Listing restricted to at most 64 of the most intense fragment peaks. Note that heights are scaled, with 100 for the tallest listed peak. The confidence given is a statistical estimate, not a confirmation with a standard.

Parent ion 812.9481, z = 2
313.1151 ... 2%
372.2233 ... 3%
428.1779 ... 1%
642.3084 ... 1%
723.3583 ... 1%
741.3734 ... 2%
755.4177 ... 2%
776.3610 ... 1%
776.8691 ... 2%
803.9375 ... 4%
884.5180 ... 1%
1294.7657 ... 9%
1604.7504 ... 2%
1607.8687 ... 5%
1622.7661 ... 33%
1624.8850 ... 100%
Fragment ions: {"y3+": 372.2233, "y8+": 884.5180, "y12+": 1294.7657, "b4+": 428.1779, "b6+": 642.3084, "b7+": 741.3734, "b3-H2O+": 313.1151, "b7-H2O+": 723.3583, "precursor-H2O++": 803.9375, "precursor+": 1624.8850}
Best match: DSQPLTVKPSSLPQK
How sure: probable, 90%
Alternative assignments: none found
Modified residues: none | Precursor error: -0.9 ppm | Intensity explained: 74% | Bonds covered: 5 of 14 | Source protein: Beta-hexosaminidase Amuc_2136 (Amuc_2136, B2UPR7) | Taxon: Akkermansia muciniphila | Observed mass: 1623.882 Da | Order not shown by the fragments: D1-Q3, L5-T6, K8-L12, P13-K15

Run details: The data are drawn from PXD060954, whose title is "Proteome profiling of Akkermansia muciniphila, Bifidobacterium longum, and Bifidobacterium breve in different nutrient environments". The sample originates from Akkermansia muciniphila ATCC BAA-835. Sample details: strain: ATCC BAA-835; treatment: monoculture; medium: BHI base medium; material: cell pellet; time: 24 h. Digested with trypsin. Acquisition instrument: timsTOF Pro.